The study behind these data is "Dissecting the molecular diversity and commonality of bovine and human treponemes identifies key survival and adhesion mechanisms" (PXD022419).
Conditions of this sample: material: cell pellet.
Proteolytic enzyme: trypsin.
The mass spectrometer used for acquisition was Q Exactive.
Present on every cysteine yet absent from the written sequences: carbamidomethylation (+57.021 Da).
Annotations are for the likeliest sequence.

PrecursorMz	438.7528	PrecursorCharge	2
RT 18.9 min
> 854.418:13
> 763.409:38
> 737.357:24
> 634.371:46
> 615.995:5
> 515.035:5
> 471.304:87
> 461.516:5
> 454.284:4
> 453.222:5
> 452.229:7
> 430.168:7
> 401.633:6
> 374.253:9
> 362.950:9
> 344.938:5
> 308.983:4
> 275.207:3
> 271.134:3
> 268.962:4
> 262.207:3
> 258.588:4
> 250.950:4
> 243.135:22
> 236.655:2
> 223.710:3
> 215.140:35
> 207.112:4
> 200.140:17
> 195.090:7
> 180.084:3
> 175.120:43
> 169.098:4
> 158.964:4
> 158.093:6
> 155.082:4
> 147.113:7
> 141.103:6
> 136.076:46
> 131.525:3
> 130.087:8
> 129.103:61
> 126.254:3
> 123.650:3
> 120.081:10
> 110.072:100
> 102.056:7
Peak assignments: 175.12 [y1] | 374.25 [y3] | 471.30 [y4] | 634.37 [y5] | 763.41 [y6] | 243.14 [b2] | 158.09 [y1-NH3] | 454.28 [y4-NH3] | 215.14 [a2] | 141.10 [int(PA-CO)] | 169.10 [int(PA)] | 200.14 [int(AK)] | 102.06 [imm(E)] | 136.08 [imm(Y)]
Rank 1: IEYPAKR
Confidence in the match: 0.99
Other contenders: none
Molecular formula: C40H65N11O11
Precursor mass error: +5.2 ppm
Matched intensity: 52%
Cleavages seen: 5 of 6
From protein: Glycosyltransferase family 4 protein (FUT82_06625, A0A0B7GQV9)
Residues: 201-207
Measured neutral mass: 875.491 Da
Stretches of unproven order: A5-K6